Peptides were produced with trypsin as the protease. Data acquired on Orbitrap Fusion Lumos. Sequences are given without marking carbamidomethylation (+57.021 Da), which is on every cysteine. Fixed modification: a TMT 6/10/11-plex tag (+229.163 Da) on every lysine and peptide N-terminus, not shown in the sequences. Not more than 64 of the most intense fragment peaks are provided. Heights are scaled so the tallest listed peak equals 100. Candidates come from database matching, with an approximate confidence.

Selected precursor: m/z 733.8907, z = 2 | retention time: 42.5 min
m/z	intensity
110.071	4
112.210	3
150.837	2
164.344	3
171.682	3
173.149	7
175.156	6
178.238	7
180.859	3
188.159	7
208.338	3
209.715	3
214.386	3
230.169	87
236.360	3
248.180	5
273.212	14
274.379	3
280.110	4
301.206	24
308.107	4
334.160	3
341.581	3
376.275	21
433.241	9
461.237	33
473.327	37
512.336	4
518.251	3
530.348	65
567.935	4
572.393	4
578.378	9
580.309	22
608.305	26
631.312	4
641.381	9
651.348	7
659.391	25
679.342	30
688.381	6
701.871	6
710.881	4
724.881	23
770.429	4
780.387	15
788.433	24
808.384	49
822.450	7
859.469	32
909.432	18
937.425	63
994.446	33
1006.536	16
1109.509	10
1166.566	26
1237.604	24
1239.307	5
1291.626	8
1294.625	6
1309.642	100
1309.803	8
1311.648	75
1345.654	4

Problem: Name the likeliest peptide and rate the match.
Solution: ACFAEEGPK (prob. 0.99)

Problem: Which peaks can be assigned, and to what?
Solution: 376.275 y(1), 473.327 y(2), 530.348 y(3), 659.391 y(4), 788.433 y(5), 859.469 y(6), 1006.536 y(7), 1166.566 y(8), 301.206 b(1), 461.237 b(2), 608.305 b(3), 679.342 b(4), 808.384 b(5), 937.425 b(6), 994.446 b(7), 512.336 y(3)-18, 641.381 y(4)-18, 770.429 y(5)-18, 273.212 a(1), 433.241 a(2), 580.309 a(3), 651.348 a(4), 780.387 a(5), 909.432 a(6), 724.881 prec-18^2, 280.110 int. CF-28, 308.107 int. CF, 230.169 intact tag

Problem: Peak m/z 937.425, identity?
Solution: The peak at m/z 937.425 is b(6): the first 6 residues (ACFAEE), charge 1+.

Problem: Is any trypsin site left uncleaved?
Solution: Missed cleavages: none.

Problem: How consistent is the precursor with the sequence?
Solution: Theory gives m/z 733.8893; the error is then +1.9 ppm.

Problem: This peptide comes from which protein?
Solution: Albumin (ALB, P49064), residues 590 to 598; it is shared, with other genes numbering 1.